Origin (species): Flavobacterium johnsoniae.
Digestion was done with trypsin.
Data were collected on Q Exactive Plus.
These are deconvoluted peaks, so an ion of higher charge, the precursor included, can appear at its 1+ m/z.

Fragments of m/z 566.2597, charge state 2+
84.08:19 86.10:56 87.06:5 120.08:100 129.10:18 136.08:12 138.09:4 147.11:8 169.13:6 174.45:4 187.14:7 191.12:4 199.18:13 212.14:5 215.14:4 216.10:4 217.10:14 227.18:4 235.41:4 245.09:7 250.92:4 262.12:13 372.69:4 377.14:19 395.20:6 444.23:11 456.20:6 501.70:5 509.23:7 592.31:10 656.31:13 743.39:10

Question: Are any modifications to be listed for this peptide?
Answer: Yes. To report: oxidation on M8.

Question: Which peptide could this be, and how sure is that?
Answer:
1) FNDVFNTM[+15.9949]K (99%)

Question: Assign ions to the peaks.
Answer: imm(K-17) (84.08) | imm(N) (87.06) | imm(F) (120.08) | y1-18 (129.10) | y1 (147.11) | int(NT) (216.10) | b2-17 (245.09) | b2 (262.12) | b3 (377.14) | y3 (395.20) | y4 (509.23) | y5-64 (592.31) | y5 (656.31)

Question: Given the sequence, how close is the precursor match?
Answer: Calculation gives m/z 566.2606, hence an error of -1.6 ppm.

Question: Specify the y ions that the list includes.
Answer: y1, y3, y4 and y5.

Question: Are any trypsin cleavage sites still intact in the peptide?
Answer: None.